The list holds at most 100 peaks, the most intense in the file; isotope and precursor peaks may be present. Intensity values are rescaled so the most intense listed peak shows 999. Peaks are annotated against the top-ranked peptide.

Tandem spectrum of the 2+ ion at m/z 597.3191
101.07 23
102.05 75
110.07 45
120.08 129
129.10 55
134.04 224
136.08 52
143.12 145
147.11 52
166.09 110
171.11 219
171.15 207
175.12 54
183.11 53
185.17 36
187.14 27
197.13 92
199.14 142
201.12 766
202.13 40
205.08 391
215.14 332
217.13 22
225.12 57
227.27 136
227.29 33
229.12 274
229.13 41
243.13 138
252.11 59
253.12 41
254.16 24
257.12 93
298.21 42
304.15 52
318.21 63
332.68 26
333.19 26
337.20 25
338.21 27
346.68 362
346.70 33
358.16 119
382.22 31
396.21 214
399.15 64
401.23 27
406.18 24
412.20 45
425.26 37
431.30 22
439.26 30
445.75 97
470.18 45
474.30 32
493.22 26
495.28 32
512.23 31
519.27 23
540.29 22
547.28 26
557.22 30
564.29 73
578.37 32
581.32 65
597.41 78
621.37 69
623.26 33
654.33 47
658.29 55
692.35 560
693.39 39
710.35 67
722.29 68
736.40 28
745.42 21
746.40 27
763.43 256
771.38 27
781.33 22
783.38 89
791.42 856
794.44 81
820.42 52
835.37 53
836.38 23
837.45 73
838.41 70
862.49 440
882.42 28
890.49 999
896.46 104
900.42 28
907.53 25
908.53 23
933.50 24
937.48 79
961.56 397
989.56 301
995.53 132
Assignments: y1+ at 134.04, y2+ at 205.08, y3+ at 304.15, b2+ at 254.16, b3+ at 401.23, b4+ at 564.29, b5+ at 692.35, b5++ at 346.68, b6+ at 791.42, b6++ at 396.21, b7+ at 890.49, b7++ at 445.75, b8+ at 989.56, b8++ at 495.28, a6+ at 763.43, a7+ at 862.49, a8+ at 961.56, VVV internal at 298.21, immonium Q at 101.07, immonium F at 120.08, immonium Y at 136.08
First choice: RPFYQVVVAD, high
Molecular formula: C56H84N14O15
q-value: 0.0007
Observed mass: 1192.624 Da
Cleavage: one end was not made by the enzyme

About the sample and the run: Proteins were digested with trypsin. Fragmentation | HCD.